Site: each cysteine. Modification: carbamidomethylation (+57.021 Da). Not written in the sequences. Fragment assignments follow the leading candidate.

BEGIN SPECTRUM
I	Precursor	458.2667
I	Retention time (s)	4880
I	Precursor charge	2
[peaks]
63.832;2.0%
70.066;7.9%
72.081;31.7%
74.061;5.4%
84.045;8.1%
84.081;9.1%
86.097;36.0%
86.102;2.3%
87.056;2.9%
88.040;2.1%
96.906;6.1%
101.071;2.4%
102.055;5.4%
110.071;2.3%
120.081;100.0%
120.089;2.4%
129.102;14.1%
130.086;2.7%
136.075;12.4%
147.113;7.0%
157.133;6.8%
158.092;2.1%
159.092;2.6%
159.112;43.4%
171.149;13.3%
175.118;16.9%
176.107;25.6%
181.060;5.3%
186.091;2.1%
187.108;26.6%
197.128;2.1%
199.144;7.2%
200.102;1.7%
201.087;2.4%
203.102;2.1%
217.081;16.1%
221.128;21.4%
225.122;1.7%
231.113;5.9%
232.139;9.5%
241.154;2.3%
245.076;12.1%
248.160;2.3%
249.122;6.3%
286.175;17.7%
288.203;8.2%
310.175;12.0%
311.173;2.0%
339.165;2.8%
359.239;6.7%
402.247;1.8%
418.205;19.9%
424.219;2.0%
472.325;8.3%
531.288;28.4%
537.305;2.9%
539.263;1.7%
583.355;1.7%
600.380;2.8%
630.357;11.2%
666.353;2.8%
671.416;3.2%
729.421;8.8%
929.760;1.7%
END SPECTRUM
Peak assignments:
175.118 → y1+
232.139 → y2+
418.205 → y4+
531.288 → y5+
630.357 → y6+
729.421 → y7+
187.108 → b2+
286.175 → b3+
158.092 → y1-NH3+
159.112 → a2+
72.081 → immonium V
84.045 → immonium E-H2O
86.097 → immonium L/I
102.055 → immonium E
Possible identities:
* SVVVLGEGR - very strong, 99%
Mods: none
Chemical formula: C39H70N12O13
Calculated mass: 914.5185 Da
Intensity explained: 41%
Cleavages seen: 6 of 8
Residues the ladder does not order: S1-V2, G6-E7

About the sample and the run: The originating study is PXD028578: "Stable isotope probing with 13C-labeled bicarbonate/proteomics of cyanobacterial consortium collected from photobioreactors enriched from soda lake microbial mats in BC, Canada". Experimental condition: organism: cyanobacterial consortium (Candidatus Phormidium alkaliphilum with heterotrophic bacteria); material: cell pellet; treatment: 13C-bicarbonate (2% 13C); setting: stirred photobioreactor, 16:8 h light:dark. Enzyme used for proteolysis: trypsin. Peptides were fragmented with HCD and the spectra were recorded on Q Exactive.